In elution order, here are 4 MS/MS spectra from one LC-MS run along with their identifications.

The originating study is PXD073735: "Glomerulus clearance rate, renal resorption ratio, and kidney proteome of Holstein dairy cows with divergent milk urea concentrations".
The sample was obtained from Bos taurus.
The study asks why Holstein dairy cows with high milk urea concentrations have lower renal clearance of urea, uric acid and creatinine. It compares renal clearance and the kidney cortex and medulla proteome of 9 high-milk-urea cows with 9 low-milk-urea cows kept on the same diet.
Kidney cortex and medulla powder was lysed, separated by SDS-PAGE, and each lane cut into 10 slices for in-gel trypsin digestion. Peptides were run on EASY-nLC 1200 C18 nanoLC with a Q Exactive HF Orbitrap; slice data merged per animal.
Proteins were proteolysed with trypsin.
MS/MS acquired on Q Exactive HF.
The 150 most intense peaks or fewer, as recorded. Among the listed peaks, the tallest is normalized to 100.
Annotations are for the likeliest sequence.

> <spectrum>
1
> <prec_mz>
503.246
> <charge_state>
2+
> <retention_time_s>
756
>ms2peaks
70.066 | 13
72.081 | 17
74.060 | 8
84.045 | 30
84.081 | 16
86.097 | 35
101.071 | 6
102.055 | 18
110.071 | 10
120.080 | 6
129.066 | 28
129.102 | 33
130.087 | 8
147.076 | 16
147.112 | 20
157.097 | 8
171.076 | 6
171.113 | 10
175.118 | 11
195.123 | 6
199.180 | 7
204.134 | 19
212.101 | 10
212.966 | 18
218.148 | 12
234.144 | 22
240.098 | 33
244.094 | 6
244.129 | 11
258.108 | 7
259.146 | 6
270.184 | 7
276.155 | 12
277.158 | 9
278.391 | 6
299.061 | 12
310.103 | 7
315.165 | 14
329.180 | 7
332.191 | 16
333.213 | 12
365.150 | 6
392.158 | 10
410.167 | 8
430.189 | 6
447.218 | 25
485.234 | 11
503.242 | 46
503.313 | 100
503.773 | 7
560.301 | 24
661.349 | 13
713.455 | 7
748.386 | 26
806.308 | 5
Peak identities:
147.112,y1 +K
204.134,y2 +G
332.191,y3 +Q
447.218,y4 +D
560.301,y5 +L
661.349,y6 +T
748.386,y7 +S
258.108,b2 +EQ
129.102,y1-H2O
130.087,y1-NH3
315.165,y3-NH3
430.189,y4-NH3
240.098,b2-H2O
102.055,a1
503.242,parent++
74.060,T immonium
84.045,E-H2O immonium
84.081,K-NH3 immonium
86.097,L/I immonium
101.071,Q immonium
Call: EQSTLDQGK
How sure: high, 99%
Other possibilities: none close
Monoisotopic mass: 1004.4775 Da
Order not shown by the fragments: E1-Q2

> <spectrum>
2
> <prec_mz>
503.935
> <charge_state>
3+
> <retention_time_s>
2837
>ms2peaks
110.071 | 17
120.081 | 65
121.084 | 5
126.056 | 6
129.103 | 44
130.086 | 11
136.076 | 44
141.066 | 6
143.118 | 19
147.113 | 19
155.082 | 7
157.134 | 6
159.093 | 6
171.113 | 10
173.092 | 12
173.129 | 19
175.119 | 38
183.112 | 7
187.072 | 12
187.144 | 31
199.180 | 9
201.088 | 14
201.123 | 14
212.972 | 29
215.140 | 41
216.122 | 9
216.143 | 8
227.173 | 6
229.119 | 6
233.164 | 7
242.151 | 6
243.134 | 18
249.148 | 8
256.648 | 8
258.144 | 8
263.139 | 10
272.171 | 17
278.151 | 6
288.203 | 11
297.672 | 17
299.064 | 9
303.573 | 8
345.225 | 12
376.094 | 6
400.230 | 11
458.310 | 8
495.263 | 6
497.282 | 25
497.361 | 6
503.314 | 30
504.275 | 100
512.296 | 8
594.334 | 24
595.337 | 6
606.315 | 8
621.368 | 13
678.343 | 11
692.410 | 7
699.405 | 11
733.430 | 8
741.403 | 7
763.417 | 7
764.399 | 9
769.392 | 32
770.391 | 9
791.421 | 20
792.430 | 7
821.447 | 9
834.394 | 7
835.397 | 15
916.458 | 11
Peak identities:
175.119,y1 +R
400.230,y4 +PAG
497.282,y5 +P
249.148,y5++
594.334,y6 +P
297.672,y6++
741.403,y7 +F
512.296,b4
256.648,b4++
769.392,b7 +AAD
916.458,b8 +F
495.263,b4-NH3
120.081,F immonium
121.084,F immonium 13C
595.337,y6 13C
770.391,b7 13C
Call: RQNLAADFPPPAGR
How sure: fairly high, 90%
Other possibilities: none close
Monoisotopic mass: 1508.7848 Da
Order not shown by the fragments: R1-L4, A5-D7, P11-G13
Likely also present: ADEAYLIGR (2+), giving b2 187.072, y3 345.225, y4 458.310, y5 621.368, y6 692.410, y7 821.447

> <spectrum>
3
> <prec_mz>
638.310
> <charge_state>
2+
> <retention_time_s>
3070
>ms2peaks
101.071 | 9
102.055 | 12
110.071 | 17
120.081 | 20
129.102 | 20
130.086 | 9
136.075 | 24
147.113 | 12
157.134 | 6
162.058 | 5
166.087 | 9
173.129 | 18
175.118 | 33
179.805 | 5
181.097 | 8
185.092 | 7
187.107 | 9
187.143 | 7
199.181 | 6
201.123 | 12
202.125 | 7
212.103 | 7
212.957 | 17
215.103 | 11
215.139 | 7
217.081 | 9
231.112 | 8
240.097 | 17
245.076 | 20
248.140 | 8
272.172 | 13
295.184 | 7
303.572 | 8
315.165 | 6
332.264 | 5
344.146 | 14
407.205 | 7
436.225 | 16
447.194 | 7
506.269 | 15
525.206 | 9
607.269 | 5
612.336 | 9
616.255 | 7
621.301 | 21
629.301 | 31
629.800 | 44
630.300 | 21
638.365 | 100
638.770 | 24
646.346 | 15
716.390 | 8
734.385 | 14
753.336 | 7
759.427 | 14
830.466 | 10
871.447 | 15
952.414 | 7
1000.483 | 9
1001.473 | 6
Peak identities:
175.118,y1 +R
407.205,y3 +TM
506.269,y4 +V
621.301,y5 +D
734.385,y6 +L
871.447,y7 +H
436.225,y7++
1000.483,y8 +E
525.206,b4-NH3
101.071,a1
248.140,a2
629.301,parent-H2O++
629.800,parent-NH3++
173.129,int VT-CO
187.107,int DV-CO
201.123,int VT
215.103,int DV
102.055,E immonium
110.071,H immonium
120.081,F immonium
630.300,parent-NH3++ 13C
Call: QFEHLDVTMR
How sure: high, 99%
Other possibilities: none close
Monoisotopic mass: 1274.6078 Da
Order not shown by the fragments: Q1-F2, T8-M9

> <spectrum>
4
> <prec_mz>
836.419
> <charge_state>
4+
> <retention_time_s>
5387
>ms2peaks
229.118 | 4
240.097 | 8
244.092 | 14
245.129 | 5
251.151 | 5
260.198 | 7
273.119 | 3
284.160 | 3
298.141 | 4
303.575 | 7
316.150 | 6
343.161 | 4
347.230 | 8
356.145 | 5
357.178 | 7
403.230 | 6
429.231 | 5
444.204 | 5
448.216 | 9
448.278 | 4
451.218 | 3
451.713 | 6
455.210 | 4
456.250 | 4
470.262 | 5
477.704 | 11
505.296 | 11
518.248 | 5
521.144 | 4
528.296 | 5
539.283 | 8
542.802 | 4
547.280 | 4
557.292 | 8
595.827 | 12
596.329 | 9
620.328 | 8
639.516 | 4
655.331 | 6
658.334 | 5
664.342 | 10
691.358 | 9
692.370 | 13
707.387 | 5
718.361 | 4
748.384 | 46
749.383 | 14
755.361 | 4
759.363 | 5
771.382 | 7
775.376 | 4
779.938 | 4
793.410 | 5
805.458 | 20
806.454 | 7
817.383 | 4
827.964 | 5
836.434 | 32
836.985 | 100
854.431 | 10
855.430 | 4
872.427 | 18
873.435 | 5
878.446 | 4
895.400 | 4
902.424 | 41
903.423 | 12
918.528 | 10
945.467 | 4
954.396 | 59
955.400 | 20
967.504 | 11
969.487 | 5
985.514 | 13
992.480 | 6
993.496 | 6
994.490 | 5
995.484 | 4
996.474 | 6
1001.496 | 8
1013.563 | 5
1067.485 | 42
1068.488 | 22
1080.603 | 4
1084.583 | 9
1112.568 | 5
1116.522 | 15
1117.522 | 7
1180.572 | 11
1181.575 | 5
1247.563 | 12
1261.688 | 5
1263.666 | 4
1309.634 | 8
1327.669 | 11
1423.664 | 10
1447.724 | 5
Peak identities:
448.216,y3 +WDK
547.280,y4 +V
902.424,y7 +PEE
451.713,y7++
1001.496,y8 +V
1116.522,y9 +D
1247.563,y10 +M
251.151,b2 +LH
692.370,b7
805.458,b8 +L
403.230,b8++
918.528,b9 +I
595.827,b12++ +SNA
1261.688,b13 +A
817.383,y14-H2O++
273.119,int SNA
284.160,int VSP
356.145,int PEE
455.210,int VPEE
596.329,b12++ 13C
806.454,b8 13C
903.423,y7 13C
1117.522,y9 13C
Call: LHGGVDILISNAAVSPFFGSLMDVPEEVWDK
How sure: fairly high, 90%
Other possibilities: none close
Monoisotopic mass: 3341.6642 Da
Order not shown by the fragments: L1-H2, G3-I7, S10-A12, V14-L21, P25-E27, W29-K31